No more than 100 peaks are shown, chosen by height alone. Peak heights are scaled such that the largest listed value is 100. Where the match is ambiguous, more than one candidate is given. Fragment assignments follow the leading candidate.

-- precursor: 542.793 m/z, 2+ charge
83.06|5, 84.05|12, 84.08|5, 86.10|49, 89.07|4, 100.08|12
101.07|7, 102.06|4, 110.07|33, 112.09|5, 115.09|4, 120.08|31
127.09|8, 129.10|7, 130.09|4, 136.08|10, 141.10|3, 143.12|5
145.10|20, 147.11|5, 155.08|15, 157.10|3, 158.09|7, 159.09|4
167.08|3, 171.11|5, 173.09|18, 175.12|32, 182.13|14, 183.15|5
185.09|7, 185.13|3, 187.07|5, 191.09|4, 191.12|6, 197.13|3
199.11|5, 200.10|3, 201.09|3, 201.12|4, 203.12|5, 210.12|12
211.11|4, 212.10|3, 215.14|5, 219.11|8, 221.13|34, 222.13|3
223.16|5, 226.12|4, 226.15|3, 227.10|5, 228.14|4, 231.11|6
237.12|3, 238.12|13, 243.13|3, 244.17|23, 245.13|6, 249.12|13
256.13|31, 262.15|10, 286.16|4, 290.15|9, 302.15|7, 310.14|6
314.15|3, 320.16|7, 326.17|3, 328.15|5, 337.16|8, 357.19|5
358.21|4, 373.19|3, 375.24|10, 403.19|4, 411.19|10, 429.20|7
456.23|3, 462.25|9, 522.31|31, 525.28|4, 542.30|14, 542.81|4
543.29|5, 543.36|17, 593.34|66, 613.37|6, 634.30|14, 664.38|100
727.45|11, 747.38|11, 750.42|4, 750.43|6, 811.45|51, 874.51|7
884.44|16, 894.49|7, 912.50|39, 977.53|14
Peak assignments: imm L/I 86.10, imm R-17 112.09, imm F 120.08, a2 145.10, b2-18 155.08, y1-17 158.09, b2 173.09, y1 175.12, int. FA-28 191.12, int. LS 201.12, int. FA 219.11, int. TF-28 221.13, int. TF-28 isotope 222.13, int. TF-18 231.11, y2-17 245.13, int. TF 249.12, b3-18 256.13, y2 262.15, int. FAA 290.15, int. TFA-18 302.15, int. TFA 320.16, y3-17 358.21, y3 375.24, b4-18 403.19, y4 522.31, y5 593.34, y6 664.38, y7 811.45, y8-18 894.49, y8 912.50
ID: ATTFAAFLSR (confident, 99%)
Molecular formula: C50H77N13O14; Protein match: Transketolase 2 (tktB, A0ABY3YVY9); Position in protein: 385-394; Organism: Streptomyces rimosus; Specificity: one end was not made by the enzyme; Residues whose order the peaks leave open: A1-T2

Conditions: Organism(s): Streptomyces rimosus subsp. rimosus. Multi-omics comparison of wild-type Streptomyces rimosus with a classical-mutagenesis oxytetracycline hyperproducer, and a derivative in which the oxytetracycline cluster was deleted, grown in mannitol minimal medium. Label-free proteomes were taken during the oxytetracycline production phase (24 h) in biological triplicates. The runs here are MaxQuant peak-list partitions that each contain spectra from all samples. The sample: material: cells. The enzyme used for digestion was trypsin. Acquisition instrument: Q Exactive HF. Peaks come from MaxQuant's processed lists, in which most multiply charged fragments are given as 1+.